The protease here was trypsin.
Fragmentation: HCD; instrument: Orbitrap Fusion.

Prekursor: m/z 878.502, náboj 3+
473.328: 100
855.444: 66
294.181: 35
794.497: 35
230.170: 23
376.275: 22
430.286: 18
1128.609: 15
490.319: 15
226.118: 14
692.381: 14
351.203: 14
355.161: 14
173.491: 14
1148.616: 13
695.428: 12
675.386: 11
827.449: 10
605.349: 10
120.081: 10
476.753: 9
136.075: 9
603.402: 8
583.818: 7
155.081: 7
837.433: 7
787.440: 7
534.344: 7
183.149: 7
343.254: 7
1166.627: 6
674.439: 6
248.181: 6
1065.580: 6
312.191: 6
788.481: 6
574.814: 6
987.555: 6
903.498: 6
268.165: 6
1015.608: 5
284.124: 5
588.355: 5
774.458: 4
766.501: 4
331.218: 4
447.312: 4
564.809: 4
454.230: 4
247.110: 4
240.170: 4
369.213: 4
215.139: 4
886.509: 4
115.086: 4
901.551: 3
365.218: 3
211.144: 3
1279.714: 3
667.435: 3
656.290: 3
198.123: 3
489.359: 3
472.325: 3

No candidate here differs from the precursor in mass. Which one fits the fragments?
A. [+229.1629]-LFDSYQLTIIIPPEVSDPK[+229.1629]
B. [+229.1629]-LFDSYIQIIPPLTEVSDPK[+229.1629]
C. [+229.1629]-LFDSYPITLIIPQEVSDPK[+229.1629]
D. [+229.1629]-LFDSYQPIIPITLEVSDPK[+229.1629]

Candidate C, [+229.1629]-LFDSYPITLIIPQEVSDPK[+229.1629]. Ion matches (b and y): 11 for A, 11 for B, 16 for C and 11 for D.

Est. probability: 0.99
Assignments: y2 473.328, b5 855.444, internal PIT-H2O 294.181, intact tag 230.170, y1 376.275, y8 1128.609, b2 490.319, internal PQ 226.118, b4 692.381, internal PQE 355.161, b8-H2O 1148.616, y4 675.386, a5 827.449, b3 605.349, imm. F 120.081, imm. Y 136.075, b5-H2O 837.433, internal PI-CO 183.149, b1 343.254, b8 1166.627, b7 1065.580, internal PIT 312.191, y6 903.498, y3 588.355, y5 774.458, y8++ 564.809, internal PQEV 454.230, internal IT 215.139, internal PI 211.144, b9 1279.714, internal PQEVSD 656.290, internal PQ-CO 198.123